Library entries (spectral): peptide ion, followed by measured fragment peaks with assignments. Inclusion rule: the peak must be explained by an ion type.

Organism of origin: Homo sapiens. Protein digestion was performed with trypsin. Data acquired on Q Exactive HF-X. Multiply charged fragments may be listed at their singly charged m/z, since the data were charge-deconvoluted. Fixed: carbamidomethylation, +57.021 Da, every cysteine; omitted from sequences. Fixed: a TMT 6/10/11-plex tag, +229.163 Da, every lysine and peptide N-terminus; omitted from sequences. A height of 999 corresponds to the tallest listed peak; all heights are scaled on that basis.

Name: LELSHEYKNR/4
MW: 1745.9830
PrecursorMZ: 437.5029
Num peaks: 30
102.06 141 imm(E)
110.07 999 imm(H)
112.09 84 imm(R-NH3)
136.08 76 imm(Y)
158.09 64 y1-NH3
175.12 305 y1
197.10 37 internal-SH-CO
201.12 39 internal-LS
207.09 36 internal-SH-H2O
225.10 87 internal-SH
230.17 691 cleaved tag
239.11 39 internal-HE-CO
267.11 54 internal-HE
272.14 42 y2-NH3
315.26 148 a1
343.26 450 b1
460.76 85 b6-H2O²⁺
472.30 956 b2
557.39 82 a3
585.38 306 b3
644.42 70 a4
654.40 101 b4-H2O
672.41 236 b4
792.46 47 y4-NH3
921.51 64 y5-NH3
1075.59 585 y6
1144.61 112 y7-H2O
1162.62 294 y7
1404.75 52 y9
1747.00 67 parent
Probability correct: 0.99

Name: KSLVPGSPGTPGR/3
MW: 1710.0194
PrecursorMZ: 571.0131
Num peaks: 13
112.09 102 imm(R-NH3)
157.11 49 y1-H2O
158.09 104 y1-NH3
175.12 198 y1
215.11 117 y2-NH3
230.17 232 cleaved tag
312.17 999 y3-NH3
329.19 121 y3
584.32 33 y6
674.46 65 b2
759.55 174 a3
787.55 160 b3
825.42 97 y9
Probability correct: 0.99

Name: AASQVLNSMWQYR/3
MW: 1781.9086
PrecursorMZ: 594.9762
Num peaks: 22
101.07 153 imm(Q)
104.05 86 imm(M)
136.08 115 imm(Y)
158.09 106 y1-NH3
159.09 210 imm(W)
175.12 458 y1
230.17 830 cleaved tag
301.21 90 b1
338.18 67 y2
372.25 154 b2
441.27 120 b3-H2O
459.28 193 b3
466.24 79 y3
559.34 138 a4
569.33 165 b4-H2O
587.34 999 b4
652.32 172 y4
658.41 83 a5
686.41 338 b5
783.36 72 y5
967.42 61 y7-NH3
984.44 63 y7
Probability correct: 0.99